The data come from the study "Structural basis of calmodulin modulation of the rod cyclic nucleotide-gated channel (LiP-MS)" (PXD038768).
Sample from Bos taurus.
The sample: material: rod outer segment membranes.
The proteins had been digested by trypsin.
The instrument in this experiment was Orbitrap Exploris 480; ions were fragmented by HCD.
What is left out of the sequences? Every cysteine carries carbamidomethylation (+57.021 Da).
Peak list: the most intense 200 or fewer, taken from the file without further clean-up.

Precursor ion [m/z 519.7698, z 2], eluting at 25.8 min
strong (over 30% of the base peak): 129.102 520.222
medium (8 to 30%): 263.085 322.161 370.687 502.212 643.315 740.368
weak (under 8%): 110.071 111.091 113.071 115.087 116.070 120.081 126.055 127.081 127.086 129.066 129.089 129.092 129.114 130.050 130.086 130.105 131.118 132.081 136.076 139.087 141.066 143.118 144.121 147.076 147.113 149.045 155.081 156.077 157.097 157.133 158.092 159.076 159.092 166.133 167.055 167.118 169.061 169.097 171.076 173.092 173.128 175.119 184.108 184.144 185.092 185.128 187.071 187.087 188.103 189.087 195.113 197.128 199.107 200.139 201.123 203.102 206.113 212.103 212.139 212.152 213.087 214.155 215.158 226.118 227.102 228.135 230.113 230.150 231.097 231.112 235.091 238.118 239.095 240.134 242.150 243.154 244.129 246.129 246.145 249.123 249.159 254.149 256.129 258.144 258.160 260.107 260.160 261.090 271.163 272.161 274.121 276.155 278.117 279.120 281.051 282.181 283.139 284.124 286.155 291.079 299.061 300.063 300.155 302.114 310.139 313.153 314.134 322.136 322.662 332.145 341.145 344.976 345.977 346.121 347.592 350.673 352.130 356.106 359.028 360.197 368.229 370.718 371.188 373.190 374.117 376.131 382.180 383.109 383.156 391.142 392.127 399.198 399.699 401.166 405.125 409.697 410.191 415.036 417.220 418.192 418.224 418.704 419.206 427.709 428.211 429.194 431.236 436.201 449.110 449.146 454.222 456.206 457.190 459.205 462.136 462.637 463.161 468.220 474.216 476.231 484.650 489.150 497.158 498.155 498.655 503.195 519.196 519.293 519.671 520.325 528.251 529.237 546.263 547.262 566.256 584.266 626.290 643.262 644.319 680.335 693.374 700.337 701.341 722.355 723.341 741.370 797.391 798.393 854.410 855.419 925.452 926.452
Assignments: 175.119: y1 +R | 360.197: y4 +GGA | 417.220: y5 +G | 546.263: y6 +E | 643.315: y7 +P | 322.161: y7++ | 700.337: y8 +G | 350.673: y8++ | 797.391: y9 +P | 399.198: y9++ | 854.410: y10 +G | 427.709: y10++ | 925.452: y11 +A | 185.128: b2 +LA | 242.150: b3 +G | 158.092: y1-NH3 | 528.251: y6-H2O | 529.237: y6-NH3 | 626.290: y7-NH3 | 313.153: y7-H2O++ | 418.704: y10-H2O++ | 454.222: y11-H2O++ | 167.118: b2-H2O | 157.133: a2 | 214.155: a3 | 129.114: immonium R | 215.158: a3 isotope | 243.154: b3 isotope | 322.662: y7++ isotope | 399.699: y9++ isotope | 418.224: y5 isotope | 419.206: y10-H2O++ isotope | 428.211: y10++ isotope | 547.262: y6 isotope | 644.319: y7 isotope | 701.341: y8 isotope | 798.393: y9 isotope | 855.419: y10 isotope | 926.452: y11 isotope
ID: LAGPGPEGGGAR
Match probability: 99%
Formula: C43H71N15O15; Theoretical neutral mass: 1037.5254 Da; Mass error: -0.3 ppm; Bonds covered: 9 of 11; Protein: Ankyrin repeat domain 33B (ANKRD33B, E1BQ20); Location: 4-15; Organism: Bos taurus; Termini: one end was not made by the enzyme; Order taken from the database: G9-A11